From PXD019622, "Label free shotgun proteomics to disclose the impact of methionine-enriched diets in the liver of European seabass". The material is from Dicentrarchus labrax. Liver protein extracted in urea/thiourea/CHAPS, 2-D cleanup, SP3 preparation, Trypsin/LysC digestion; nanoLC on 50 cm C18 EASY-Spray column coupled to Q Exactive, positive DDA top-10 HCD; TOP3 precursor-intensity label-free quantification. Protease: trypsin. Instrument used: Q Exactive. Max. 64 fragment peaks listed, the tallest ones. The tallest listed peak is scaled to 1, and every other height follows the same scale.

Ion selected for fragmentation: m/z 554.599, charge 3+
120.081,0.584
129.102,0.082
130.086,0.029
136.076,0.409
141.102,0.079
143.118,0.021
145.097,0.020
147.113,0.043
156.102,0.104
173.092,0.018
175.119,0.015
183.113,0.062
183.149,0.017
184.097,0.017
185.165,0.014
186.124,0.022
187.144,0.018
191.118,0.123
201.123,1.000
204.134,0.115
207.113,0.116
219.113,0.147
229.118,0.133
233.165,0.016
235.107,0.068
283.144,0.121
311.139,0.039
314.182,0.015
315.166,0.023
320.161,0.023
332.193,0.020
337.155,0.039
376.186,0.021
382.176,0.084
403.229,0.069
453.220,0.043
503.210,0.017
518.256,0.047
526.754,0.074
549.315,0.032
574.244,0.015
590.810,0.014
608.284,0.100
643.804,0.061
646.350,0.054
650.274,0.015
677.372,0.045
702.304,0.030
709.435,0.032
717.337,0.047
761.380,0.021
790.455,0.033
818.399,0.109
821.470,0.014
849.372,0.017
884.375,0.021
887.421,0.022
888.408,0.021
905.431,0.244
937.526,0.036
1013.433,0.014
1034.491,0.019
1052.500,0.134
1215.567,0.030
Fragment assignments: 147.113 (y1); 204.134 (y2); 332.193 (y3); 403.229 (y4); 518.256 (y5); 646.350 (y6); 761.380 (y7); 818.399 (y8); 905.431 (y9); 453.220 (y9^2); 1052.500 (y10); 526.754 (y10^2); 1215.567 (y11); 608.284 (y11^2); 643.804 (y12^2); 717.337 (y13^2); 229.118 (b2); 376.186 (b3); 129.102 (y1-H2O); 130.086 (y1-NH3); 186.124 (y2-H2O); 314.182 (y3-H2O); 315.166 (y3-NH3); 887.421 (y9-H2O); 888.408 (y9-NH3); 1034.491 (y10-H2O); 201.123 (a2); 191.118 (int FA-CO); 207.113 (int AY-CO); 219.113 (int FA); 235.107 (int AY); 283.144 (int YF-CO); 311.139 (int YF); 382.176 (int FAY); 120.081 (Imm-F); 136.076 (Imm-Y)
Sequences that fit:
* DIFAYFSGDKDAQGK	secure
Modifications: none; Elemental formula: C75H108N18O25; Share of listed intensity explained: 84%; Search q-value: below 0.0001; Source protein: Thioredoxin domain-containing protein 17 (txndc17, A0A8P4KJ80); Location: 26-40; Measured neutral mass: 1660.775 Da; Order not fixed by the main ion series: D1-I2